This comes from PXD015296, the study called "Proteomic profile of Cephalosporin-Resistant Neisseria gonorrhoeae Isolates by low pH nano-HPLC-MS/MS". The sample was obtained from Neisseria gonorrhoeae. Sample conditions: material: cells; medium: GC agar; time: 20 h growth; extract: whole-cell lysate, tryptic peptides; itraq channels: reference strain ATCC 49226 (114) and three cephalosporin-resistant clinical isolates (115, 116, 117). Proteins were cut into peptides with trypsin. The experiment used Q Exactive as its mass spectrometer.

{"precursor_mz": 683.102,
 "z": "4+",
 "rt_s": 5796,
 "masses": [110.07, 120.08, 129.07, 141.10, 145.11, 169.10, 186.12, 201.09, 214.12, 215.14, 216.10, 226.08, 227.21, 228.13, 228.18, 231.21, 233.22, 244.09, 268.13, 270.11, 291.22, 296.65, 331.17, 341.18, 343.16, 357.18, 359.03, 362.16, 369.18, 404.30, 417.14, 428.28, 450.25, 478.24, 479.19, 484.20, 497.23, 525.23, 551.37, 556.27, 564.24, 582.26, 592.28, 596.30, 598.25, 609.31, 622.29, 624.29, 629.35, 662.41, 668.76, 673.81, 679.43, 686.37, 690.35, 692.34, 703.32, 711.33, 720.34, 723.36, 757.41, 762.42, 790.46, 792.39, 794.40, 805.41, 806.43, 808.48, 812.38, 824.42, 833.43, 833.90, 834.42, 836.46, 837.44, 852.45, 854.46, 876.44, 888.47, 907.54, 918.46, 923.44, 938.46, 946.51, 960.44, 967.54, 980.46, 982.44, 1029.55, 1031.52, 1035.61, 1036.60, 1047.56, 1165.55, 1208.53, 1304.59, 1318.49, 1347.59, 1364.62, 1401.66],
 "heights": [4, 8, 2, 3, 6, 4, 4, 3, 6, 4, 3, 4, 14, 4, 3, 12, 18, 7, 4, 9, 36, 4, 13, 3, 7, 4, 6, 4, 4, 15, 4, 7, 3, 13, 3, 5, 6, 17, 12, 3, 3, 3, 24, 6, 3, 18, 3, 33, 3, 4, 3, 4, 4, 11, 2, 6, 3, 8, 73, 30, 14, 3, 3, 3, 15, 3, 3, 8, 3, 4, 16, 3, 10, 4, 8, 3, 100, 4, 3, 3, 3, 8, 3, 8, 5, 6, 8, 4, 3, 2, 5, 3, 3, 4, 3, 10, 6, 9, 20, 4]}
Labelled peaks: y1 +K[iTRAQ4plex] = 291.22, y2 +I = 404.30, y3 +F = 551.37, y4 +Q = 679.43, y5 +E = 808.48, y6 +V = 907.54, y8 +GA = 1035.61, b2 +[iTRAQ4plex]-GC[Carbamidomethyl] = 362.16, b3 +Y = 525.23, b4 +V = 624.29, b5 +V = 723.36, b6 +A = 794.40, b7 +E = 923.44, b8 +G = 980.46, b10 +AN = 1165.55, y4-NH3 = 662.41, y5-H2O = 790.46, a3 = 497.23, a4 = 596.30, int(GAV) = 228.13, int(VEQ) = 357.18, F immonium = 120.08, intact tag = 145.11
Peptide call: [iTRAQ4plex]-GC[Carbamidomethyl]YVVAEGANMPSTLGAVEQFIK[iTRAQ4plex] (high)
Monoisotopic mass: 2728.3808 Da
Share of listed intensity explained: 28%
Bond coverage: 15 of 22
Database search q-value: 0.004
Species: Neisseria gonorrhoeae
Residues the ladder does not order: G1-C2, A9-N10, M11-L15, G16-A17